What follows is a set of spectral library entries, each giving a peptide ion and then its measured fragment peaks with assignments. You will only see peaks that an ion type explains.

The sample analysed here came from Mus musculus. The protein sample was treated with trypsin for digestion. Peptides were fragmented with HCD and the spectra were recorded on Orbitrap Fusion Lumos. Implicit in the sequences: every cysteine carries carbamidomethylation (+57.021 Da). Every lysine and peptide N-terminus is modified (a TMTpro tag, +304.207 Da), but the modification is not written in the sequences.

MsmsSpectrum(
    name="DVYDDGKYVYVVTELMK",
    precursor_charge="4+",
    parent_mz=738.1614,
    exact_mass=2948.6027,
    ms2=[(1054.56, 6, "b13-H2O++"), (1013.04, 7, "b12++"), (963.51, 30, "b11++"), (925.53, 15, "y5+"), (913.98, 56, "b10++"), (912.43, 8, "b5+"), (832.44, 73, "b9++"), (824.49, 9, "y4+"), (806.47, 4, "y4-H2O+"), (797.40, 9, "b4+"), (782.91, 85, "b8++"), (773.91, 4, "b8-H2O++"), (701.38, 100, "b7++"), (695.44, 24, "y3+"), (692.37, 9, "b7-H2O++"), (682.37, 6, "b3+"), (605.36, 5, "internal-DGK"), (582.36, 73, "y2+"), (519.31, 15, "b2+"), (451.32, 64, "y1+"), (420.24, 5, "b1+"), (305.21, 10, "cleaved tag"), (263.14, 8, "internal-VY"), (235.14, 8, "internal-VY-CO"), (231.10, 6, "internal-TE"), (136.08, 65, "Y immonium"), (102.05, 4, "E immonium")]
)
Est. probability: 99%

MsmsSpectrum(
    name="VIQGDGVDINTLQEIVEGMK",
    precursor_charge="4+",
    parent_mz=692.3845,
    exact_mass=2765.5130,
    ms2=[(1088.59, 30, "b8+"), (980.57, 21, "y6+"), (973.56, 21, "b7+"), (874.50, 64, "b6+"), (867.49, 46, "y5+"), (817.47, 40, "b5+"), (768.42, 71, "y4+"), (645.43, 36, "b3+"), (639.38, 89, "y3+"), (582.36, 29, "y2+"), (517.37, 88, "b2+"), (451.32, 100, "y1+"), (404.28, 55, "b1+"), (305.21, 19, "cleaved tag"), (104.05, 10, "M immonium"), (101.07, 21, "Q immonium")]
)
Est. probability: 99%

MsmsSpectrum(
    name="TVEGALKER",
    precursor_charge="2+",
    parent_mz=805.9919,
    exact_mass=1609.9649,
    ms2=[(1205.72, 56, "y8+"), (1188.70, 7, "y8-NH3+"), (1106.65, 30, "y7+"), (977.61, 100, "y6+"), (960.58, 13, "y6-NH3+"), (875.52, 11, "b6+"), (797.48, 72, "precursor-NH3++"), (796.99, 23, "precursor-H2O++"), (762.43, 16, "b5+"), (736.47, 8, "y3+"), (634.37, 25, "b3+"), (505.33, 12, "b2+"), (489.31, 20, "y6++"), (406.26, 47, "b1+"), (378.27, 5, "a1+"), (305.21, 21, "cleaved tag"), (304.16, 5, "y2+"), (175.12, 44, "y1+")]
)
Est. probability: 99%

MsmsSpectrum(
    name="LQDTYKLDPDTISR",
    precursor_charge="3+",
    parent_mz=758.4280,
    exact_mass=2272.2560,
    ms2=[(928.50, 3, "y13++"), (916.48, 3, "y8+"), (899.50, 7, "b10++"), (806.95, 6, "y11++"), (803.39, 3, "y7+"), (793.46, 29, "b8++"), (752.42, 3, "precursor-H2O+++"), (735.95, 3, "b7++"), (688.36, 100, "y6+"), (679.40, 6, "b6++"), (670.35, 3, "y6-H2O+"), (661.38, 10, "b3+"), (546.36, 5, "b2+"), (476.28, 33, "y4+"), (418.30, 8, "b1+"), (390.30, 5, "a1+"), (375.24, 3, "y3+"), (314.13, 3, "internal-PDT"), (305.21, 11, "cleaved tag"), (175.12, 10, "y1+")]
)
Est. probability: 99%

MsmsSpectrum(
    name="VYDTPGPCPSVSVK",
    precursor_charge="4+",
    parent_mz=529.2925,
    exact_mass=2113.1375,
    ms2=[(1194.58, 4, "b8+"), (920.57, 8, "y6+"), (783.42, 20, "b4+"), (765.41, 5, "b4-H2O+"), (736.49, 3, "y4+"), (682.37, 38, "b3+"), (666.37, 4, "y10++"), (637.42, 19, "y3+"), (596.25, 3, "internal-PGPCPS"), (567.35, 9, "b2+"), (550.39, 45, "y2+"), (451.32, 100, "y1+"), (412.16, 14, "internal-PGPC"), (404.28, 21, "b1+"), (376.29, 4, "a1+"), (315.11, 3, "internal-GPC"), (305.21, 9, "cleaved tag"), (279.10, 3, "internal-YD"), (275.70, 3, "y2++"), (258.09, 8, "internal-PC"), (230.10, 3, "internal-PC-CO"), (187.11, 4, "internal-SV"), (185.09, 3, "internal-PS"), (167.08, 4, "internal-PS-H2O"), (159.11, 11, "internal-SV-CO"), (155.08, 3, "internal-PG"), (136.08, 30, "Y immonium")]
)
Est. probability: 99%